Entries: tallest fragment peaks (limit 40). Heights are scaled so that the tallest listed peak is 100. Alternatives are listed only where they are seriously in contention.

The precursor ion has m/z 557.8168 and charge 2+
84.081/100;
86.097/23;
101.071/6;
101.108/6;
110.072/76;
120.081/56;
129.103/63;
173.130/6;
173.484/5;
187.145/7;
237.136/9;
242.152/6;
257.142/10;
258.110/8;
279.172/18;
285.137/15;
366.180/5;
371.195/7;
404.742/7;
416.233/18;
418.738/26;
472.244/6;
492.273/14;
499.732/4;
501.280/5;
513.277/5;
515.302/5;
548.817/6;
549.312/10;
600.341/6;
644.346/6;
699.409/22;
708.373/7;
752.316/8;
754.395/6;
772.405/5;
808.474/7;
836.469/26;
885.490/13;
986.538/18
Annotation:
  279.172 y2
  416.233 y3
  515.302 y4
  644.346 y5
  772.405 y6
  885.490 y7
  986.538 y8
  600.341 b5
  699.409 b6
  836.469 b7
  418.738 b7^2+
  492.273 b8^2+
  754.395 y6-H2O
  101.108 a1
  808.474 a7
  548.817 precursor-H2O^2+
  549.312 precursor-NH3^2+
  237.136 int(VH)
  242.152 int(LQ)
  257.142 int(HF-CO)
  258.110 int(QE)
  285.137 int(HF)
  366.180 int(EVH)
  371.195 int(LQE)
  472.244 int(TLQE)
  84.081 imm. K-NH3
  86.097 imm. L/I
  101.071 imm. Q
  110.072 imm. H
  120.081 imm. F
Top hit: KTLQEVHFL (99%)
Modified residues: none
Calculated monoisotopic mass: 1113.6182 Da
Backbone bonds with an ion: 8 of 8
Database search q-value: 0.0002
Taxon: Homo sapiens
Measured neutral mass: 1113.619 Da

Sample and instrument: Sample: Homo sapiens. The sample: run type: fraction series; strain: SK-N-MC expressing HLA-A*02:01; material: cells; health: Ewing sarcoma; treatment: interferon gamma; dose: 100 IU/mL; time: 24 h; extract: HLA class I peptides (bb7.2 immunoprecipitation); fraction: 3. No protease was added before measurement. Acquisition: HCD on Orbitrap Fusion.